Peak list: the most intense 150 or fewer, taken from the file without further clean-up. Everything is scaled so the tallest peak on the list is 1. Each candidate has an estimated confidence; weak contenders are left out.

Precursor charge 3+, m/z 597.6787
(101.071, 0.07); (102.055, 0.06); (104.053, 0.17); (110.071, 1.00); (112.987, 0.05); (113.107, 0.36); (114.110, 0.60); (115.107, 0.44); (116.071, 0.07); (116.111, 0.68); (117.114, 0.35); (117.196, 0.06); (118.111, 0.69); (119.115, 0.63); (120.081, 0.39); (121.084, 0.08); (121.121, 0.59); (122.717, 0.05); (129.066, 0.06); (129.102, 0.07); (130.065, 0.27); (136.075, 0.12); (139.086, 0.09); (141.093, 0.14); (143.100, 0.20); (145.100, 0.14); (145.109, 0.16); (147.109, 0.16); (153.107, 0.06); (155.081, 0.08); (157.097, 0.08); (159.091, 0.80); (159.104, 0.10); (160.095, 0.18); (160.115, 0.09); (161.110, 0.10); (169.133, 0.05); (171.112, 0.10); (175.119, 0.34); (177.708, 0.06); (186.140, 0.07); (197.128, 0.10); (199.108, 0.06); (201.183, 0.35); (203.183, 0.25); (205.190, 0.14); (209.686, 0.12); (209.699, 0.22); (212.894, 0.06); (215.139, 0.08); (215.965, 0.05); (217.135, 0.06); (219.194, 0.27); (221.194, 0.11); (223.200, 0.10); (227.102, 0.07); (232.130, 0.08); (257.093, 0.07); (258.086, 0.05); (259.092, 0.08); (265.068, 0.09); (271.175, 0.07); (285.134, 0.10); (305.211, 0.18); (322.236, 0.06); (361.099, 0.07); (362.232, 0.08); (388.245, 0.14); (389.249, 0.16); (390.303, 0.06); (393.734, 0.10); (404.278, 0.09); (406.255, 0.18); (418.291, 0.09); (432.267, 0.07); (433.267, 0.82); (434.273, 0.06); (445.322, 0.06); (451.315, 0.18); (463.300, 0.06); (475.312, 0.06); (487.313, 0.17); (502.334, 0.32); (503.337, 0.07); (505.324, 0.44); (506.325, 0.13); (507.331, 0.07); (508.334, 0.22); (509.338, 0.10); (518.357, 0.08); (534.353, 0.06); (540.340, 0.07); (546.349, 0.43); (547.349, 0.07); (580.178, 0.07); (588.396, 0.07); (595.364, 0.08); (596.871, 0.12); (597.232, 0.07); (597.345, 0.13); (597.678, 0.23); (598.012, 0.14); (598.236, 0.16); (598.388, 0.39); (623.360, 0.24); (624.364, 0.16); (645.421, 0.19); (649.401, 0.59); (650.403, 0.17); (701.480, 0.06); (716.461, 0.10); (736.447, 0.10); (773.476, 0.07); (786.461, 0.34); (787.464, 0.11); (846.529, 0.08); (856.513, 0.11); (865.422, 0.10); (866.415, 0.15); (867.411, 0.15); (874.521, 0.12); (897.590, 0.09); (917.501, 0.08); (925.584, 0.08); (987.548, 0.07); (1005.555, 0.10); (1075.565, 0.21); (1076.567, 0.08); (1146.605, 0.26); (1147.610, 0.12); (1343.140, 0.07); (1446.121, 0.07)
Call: [+304.2054]-QIVAGTMHFITIR 0.99
Mods: an iTRAQ 8-plex tag on the N-terminus
Elemental formula: C74[13C]7H135N22[15N]O20S
Error: -2.1 ppm
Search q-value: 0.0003
Order taken from the database: T11-I12
Ion assignments:
175.12 → y(1)+
389.25 → y(3)+
502.33 → y(4)+
649.40 → y(5)+
786.46 → y(6)+
393.73 → y(6)++
917.50 → y(7)+
1075.57 → y(9)+
1146.61 → y(10)+
433.27 → b(1)+
546.35 → b(2)+
645.42 → b(3)+
716.46 → b(4)+
773.48 → b(5)+
874.52 → b(6)+
1005.56 → b(7)+
271.18 → y(2)-NH3+
856.51 → b(6)-H2O+
987.55 → b(7)-H2O+
518.36 → a(2)+
846.53 → a(6)+
597.68 → precursor+++
101.07 → imm. Q
104.05 → imm. M
110.07 → imm. H
305.21 → tag ion
113.11 → reporter
114.11 → reporter
115.11 → reporter
116.11 → reporter
117.11 → reporter
118.11 → reporter
119.12 → reporter
121.12 → reporter
434.27 → b(1)+ isotope
503.34 → y(4)+ isotope
547.35 → b(2)+ isotope
598.01 → precursor+++ isotope
650.40 → y(5)+ isotope
787.46 → y(6)+ isotope
1076.57 → y(9)+ isotope
1147.61 → y(10)+ isotope

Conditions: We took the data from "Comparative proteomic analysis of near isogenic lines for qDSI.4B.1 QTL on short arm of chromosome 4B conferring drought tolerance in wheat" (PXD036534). Biological source: Triticum aestivum. Recorded for this sample: strain: near-isogenic line pair qDSI.4B.1-8; material: flag leaf; time: 7 days after anthesis; fraction: 8. The protein sample was treated with trypsin for digestion. Instrument = Q Exactive HF.